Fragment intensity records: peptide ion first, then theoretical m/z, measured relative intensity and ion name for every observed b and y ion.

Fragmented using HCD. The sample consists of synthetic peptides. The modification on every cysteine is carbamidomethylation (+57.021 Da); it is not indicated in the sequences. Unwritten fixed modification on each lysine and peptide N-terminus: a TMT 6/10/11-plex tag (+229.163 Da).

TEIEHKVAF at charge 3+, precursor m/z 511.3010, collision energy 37
166.086 7 y1
237.123 2 y2
331.218 4 b1
415.758 3 y5++
420.227 53 b5++
460.260 31 b2
573.345 27 b3
598.856 10 b6++
601.343 2 y8++
648.390 1 b7++
693.450 11 y4
702.387 100 b4
830.509 4 y5
839.446 2 b5
959.551 1 y6

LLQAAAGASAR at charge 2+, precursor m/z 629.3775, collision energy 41
175.119 100 y1
246.156 12 y2
333.188 8 y3
343.254 100 b1
404.225 6 y4
456.338 47 b2
461.247 13 y5
532.284 15 y6
584.397 71 b3
603.321 21 y7
655.434 56 b4
674.358 37 y8
726.471 39 b5
797.508 17 b6
802.417 35 y9
854.530 24 b7
915.501 49 y10
925.567 9 b8
1012.599 5 b9

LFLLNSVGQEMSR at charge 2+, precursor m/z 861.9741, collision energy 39
175.119 30 y1
262.151 8 y2
343.254 100 b1
393.191 25 y3
490.323 82 b2
504.232 2 y9++
522.234 6 y4
603.407 61 b3
650.293 4 y5
707.314 18 y6
716.491 32 b4
806.383 10 y7
830.534 21 b5
893.415 18 y8
917.566 23 b6
1007.457 29 y9
1016.634 7 b7
1073.656 7 b8
1120.542 32 y10
1201.714 3 b9
1233.626 24 y11
1330.757 4 b10
1380.694 38 y12

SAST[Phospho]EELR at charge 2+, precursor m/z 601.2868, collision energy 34
175.119 57 y1
288.203 100 y2
317.202 11 b1
388.239 12 b2
417.246 20 y3
475.271 7 b3
546.288 24 y4
914.371 12 b6

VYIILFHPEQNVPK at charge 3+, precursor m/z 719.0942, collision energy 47
237.168 2 y2++
329.239 32 b1
376.276 22 y1
473.328 100 y2
492.302 55 b2
572.397 5 y3
605.386 70 b3
686.440 3 y4
718.470 56 b4
814.498 2 y5
831.554 25 b5
978.623 4 b6
1040.594 1 y7

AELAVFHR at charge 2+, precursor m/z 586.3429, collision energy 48
175.119 88 y1
301.207 30 b1
312.178 12 y2
315.180 3 y5++
430.250 84 b2
459.246 10 y3
543.334 76 b3
558.315 4 y4
614.371 100 b4
629.352 4 y5
713.440 23 b5
742.436 7 y6
860.508 2 b6
871.478 2 y7

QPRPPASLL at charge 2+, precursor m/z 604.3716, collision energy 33
132.102 6 y1
245.186 12 y2
332.218 3 y3
354.721 2 b4++
358.229 100 b1
403.255 2 y4
438.766 8 b6++
482.282 27 b7++
500.308 5 y5
538.824 42 b8++
597.361 45 y6
611.383 19 b3
850.515 61 y8
963.557 5 b7
1076.641 2 b8

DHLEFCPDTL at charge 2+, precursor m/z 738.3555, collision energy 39
132.102 5 y1
233.150 17 y2
345.197 42 b1
348.177 2 y3
436.229 20 b5++
445.229 12 y4
482.256 100 b2
516.245 4 b6++
595.340 45 b3
605.260 2 y5
622.284 1 b8++
724.383 76 b4
871.451 26 b5
1031.482 6 b6